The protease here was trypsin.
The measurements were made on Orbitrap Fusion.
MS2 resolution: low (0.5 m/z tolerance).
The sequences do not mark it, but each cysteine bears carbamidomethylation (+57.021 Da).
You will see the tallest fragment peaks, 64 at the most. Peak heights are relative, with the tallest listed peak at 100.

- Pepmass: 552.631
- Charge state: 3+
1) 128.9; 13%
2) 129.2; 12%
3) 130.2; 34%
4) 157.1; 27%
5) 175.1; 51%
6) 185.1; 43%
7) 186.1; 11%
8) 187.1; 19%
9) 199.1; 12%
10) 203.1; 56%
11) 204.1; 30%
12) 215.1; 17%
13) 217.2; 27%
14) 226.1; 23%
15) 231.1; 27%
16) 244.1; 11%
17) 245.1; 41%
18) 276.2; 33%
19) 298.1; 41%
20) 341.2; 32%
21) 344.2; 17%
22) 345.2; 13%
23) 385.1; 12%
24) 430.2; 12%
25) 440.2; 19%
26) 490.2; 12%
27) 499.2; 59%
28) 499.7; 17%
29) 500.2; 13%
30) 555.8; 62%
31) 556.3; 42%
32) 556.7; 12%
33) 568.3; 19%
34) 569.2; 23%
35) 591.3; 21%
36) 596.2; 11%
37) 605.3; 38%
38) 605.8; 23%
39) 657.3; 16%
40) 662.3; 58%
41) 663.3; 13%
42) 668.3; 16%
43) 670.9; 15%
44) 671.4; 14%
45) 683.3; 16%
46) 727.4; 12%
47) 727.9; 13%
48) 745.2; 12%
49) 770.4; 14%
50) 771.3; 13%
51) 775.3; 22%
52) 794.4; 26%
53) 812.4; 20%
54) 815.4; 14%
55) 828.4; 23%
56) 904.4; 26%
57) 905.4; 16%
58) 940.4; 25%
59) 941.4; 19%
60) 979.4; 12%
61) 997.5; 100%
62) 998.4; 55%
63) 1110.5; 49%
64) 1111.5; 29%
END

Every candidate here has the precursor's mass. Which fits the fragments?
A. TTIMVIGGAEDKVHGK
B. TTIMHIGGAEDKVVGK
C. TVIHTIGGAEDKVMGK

The answer is TTIMVIGGAEDKVHGK, option A.

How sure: 99%
Peak identities:
- 204.1: y2
- 341.2: y3
- 440.2: y4
- 568.3: y5
- 683.3: y6
- 812.4: y7
- 940.4: y9
- 997.5: y10
- 499.2: y10^2
- 1110.5: y11
- 555.8: y11^2
- 605.3: y12^2
- 670.9: y13^2
- 727.9: y14^2
- 203.1: b2
- 187.1: y2-NH3
- 794.4: y7-H2O
- 979.4: y10-H2O
- 175.1: a2
- 998.4: y10 isotope
- 1111.5: y11 isotope